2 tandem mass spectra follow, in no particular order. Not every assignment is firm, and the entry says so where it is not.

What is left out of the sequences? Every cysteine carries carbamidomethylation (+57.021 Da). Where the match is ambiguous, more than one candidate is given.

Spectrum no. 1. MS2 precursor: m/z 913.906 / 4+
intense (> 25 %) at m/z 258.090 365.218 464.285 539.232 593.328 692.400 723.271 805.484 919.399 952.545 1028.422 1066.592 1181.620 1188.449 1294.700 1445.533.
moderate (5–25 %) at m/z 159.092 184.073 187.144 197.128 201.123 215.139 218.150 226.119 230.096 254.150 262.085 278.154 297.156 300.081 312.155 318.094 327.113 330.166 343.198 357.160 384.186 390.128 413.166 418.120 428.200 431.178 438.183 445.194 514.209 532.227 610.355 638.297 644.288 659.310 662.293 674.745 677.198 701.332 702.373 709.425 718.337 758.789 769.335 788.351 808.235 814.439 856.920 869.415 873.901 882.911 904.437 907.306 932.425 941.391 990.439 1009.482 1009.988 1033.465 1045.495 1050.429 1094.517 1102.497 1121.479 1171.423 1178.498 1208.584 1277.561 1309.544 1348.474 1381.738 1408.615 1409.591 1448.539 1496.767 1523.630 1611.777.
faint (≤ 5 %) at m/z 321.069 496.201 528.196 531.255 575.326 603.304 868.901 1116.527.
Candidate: MPQASFQEMGGM(ox)VDKIVATVAPCCSGDMVTCMK, 70%; else MPQASFQEM(ox)GGMVDKIVATVAPCCSGDMVTCMK, 15%
The fragments leave the site open.
Assigned peaks, taking the likeliest candidate:
ion	m/z
int GGM(ox)	262.085
y2	278.154
int PQA	297.156
int VDK	343.198
b3	357.160
int PQAS	384.186
int PCC	418.120
b4	428.200
y3	438.183
int PQASF	531.255
y4	539.232
y5	638.297
b6-H2O	644.288
int PQASFQ	659.310
b6	662.293
y11²⁺	674.745
int PCCSGD	677.198
y12²⁺	723.271
y13²⁺	758.789
y6	769.335
b8	919.399
y8	941.391
y9	1028.422
b9	1050.429
y10-NH3	1171.423
y10	1188.449
y11	1348.474
y12	1445.533

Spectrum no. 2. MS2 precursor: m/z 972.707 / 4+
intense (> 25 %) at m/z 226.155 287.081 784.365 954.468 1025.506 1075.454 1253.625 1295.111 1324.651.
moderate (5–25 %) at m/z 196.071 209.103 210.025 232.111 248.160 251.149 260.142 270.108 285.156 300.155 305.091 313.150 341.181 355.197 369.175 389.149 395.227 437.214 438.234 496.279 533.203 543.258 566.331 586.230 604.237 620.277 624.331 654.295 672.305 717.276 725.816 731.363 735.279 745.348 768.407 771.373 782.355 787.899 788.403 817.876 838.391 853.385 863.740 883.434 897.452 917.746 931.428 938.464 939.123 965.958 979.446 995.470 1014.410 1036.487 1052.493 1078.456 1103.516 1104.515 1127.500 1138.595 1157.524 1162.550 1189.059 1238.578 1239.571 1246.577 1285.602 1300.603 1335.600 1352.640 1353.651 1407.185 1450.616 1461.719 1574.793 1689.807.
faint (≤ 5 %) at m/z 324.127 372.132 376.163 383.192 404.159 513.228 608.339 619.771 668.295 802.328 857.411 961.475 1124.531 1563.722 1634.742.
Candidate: GSCVEAMKPDPKPDGLSEHYDIHADIAAVCQTFTK, 99%
Assigned peaks:
ion	m/z
int HA	209.103
int KP	226.155
y2	248.160
int IH	251.149
int MK	260.142
int PDG	270.108
b3-H2O	287.081
int VEA	300.155
b3	305.091
int HAD	324.127
int KPD	341.181
a4	376.163
int PDGL	383.192
int CVE	389.149
y3	395.227
b4	404.159
int DIHA	437.214
int KPDP	438.234
y4	496.279
b5	533.203
b6-H2O	586.230
b6	604.237
int PKPDGL	608.339
y5	624.331
b7-H2O	717.276
y13²⁺	731.363
b7	735.279
y6	784.365
y14²⁺	787.899
y14²⁺ 13C	788.403
y7	883.434
y25³⁺	938.464
y8	954.468
y17²⁺	995.470
y9	1025.506
b10	1075.454
y19²⁺	1103.516
y10	1138.595
b21²⁺	1157.524
y11	1253.625
y23-H2O²⁺	1285.602
b12	1300.603
y12	1324.651
y25²⁺	1407.185
y13	1461.719
y14	1574.793
y15	1689.807

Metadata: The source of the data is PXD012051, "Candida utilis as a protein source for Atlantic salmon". Taxonomy: Salmo salar. Recorded for this sample: material: blood plasma. Digest: trypsin. Analysis was carried out on Q Exactive.